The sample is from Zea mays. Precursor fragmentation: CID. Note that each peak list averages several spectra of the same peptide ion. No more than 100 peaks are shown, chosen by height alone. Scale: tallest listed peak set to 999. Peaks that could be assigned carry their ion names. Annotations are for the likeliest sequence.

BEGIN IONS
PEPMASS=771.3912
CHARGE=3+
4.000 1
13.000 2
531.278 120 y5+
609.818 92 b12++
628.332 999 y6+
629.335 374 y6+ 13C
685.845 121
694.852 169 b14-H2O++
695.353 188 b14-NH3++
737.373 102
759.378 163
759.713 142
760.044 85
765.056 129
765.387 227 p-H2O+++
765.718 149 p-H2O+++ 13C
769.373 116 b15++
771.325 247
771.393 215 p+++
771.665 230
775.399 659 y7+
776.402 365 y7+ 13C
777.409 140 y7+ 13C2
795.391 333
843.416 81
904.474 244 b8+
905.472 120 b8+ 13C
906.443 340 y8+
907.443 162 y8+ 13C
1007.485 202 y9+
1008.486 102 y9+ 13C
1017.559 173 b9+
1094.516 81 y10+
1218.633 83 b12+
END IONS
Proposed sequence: KDLYGN(deam)IVLSGGSTMFPGIADR
Probability: 90%
Alternatives: none close
Monoisotopic mass: 2311.1518 Da; Backbone bonds with an ion: 8 of 21